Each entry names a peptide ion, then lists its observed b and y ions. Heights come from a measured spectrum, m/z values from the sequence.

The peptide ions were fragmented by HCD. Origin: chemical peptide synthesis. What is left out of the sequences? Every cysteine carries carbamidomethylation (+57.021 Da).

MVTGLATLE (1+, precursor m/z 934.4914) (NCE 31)
674.354: 400 "b7" / 573.307: 588 "b6" / 502.269: 1000 "b5" / 389.185: 859 "b4" /
332.164: 376 "b3" / 261.145: 388 "y2" / 231.116: 553 "b2"

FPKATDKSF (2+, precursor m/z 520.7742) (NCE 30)
893.473: 111 "y8" / 796.420: 278 "y7" / 788.430: 222 "b7" / 668.325: 222 "y6" /
660.335: 111 "b6" / 597.288: 56 "y5" / 447.240: 1000 "y8 2+" / 444.261: 56 "b4" /
438.235: 444 "b8 2+" / 398.714: 444 "y7 2+" / 394.719: 111 "b7 2+" / 381.213: 56 "y3" /
373.223: 56 "b3" / 253.118: 278 "y2" / 245.128: 167 "b2" / 166.086: 167 "y1"

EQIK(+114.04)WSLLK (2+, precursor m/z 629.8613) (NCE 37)
1001.614: 300 "y7" / 888.530: 600 "y6" / 646.392: 1000 "y5" / 501.311: 50 "y7 2+" /
460.313: 690 "y4" / 444.769: 20 "y6 2+" / 373.281: 200 "y3" / 371.193: 40 "b3" /
260.197: 540 "y2" / 258.108: 500 "b2" / 147.113: 650 "y1"

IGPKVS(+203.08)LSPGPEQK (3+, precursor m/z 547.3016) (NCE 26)
855.457: 60 "y8" / 763.907: 30 "y13 2+" / 742.373: 220 "y7" / 655.341: 1000 "y6" /
558.288: 110 "y5" / 501.267: 90 "y4" / 495.329: 190 "b5" / 396.261: 140 "b4" /
371.690: 130 "y7 2+" / 328.174: 810 "y6 2+" / 275.171: 140 "y2" / 171.113: 30 "b2" /
147.113: 30 "y1"

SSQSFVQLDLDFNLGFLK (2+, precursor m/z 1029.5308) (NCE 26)
1755.932: 53 "y15" / 1668.900: 53 "y14" / 1594.775: 26 "b14" / 1521.831: 579 "y13" /
1422.763: 1000 "y12" / 1294.704: 869 "y11" / 1220.579: 26 "b11" / 1181.620: 1000 "y10" /
1105.552: 79 "b10" / 1066.593: 421 "y9" / 992.468: 79 "b9" / 953.509: 395 "y8" /
942.499: 79 "y16 2+" / 877.441: 237 "b8" / 838.482: 316 "y7" / 764.357: 158 "b7" /
691.414: 184 "y6" / 636.299: 395 "b6" / 577.371: 158 "y5" / 537.230: 316 "b5" /
464.287: 342 "y4" / 407.265: 132 "y3" / 390.162: 263 "b4" / 303.130: 105 "b3" /
260.197: 158 "y2" / 147.113: 105 "y1"

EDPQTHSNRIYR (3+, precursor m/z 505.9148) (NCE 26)
693.847: 43 "y11 2+" / 636.334: 1000 "y10 2+" / 587.807: 152 "y9 2+" / 523.778: 326 "y8 2+" /
473.254: 196 "y7 2+" / 404.725: 109 "y6 2+" / 245.077: 109 "b2"

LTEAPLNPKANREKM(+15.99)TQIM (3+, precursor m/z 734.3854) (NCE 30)
1462.750: 50 "y12" / 1237.603: 20 "y10" / 1044.532: 180 "y18 2+" / 994.009: 490 "y17 2+" /
970.007: 80 "b17 2+" / 929.487: 360 "y16 2+" / 893.969: 1000 "y15 2+" / 855.454: 90 "b15 2+" /
845.442: 50 "y14 2+" / 788.900: 110 "y13 2+" / 739.398: 20 "b7" / 731.879: 120 "y12 2+" /
512.271: 20 "b5" / 415.219: 100 "b4" / 344.182: 140 "b3" / 263.142: 50 "y2" /
215.139: 380 "b2" / 150.058: 40 "y1"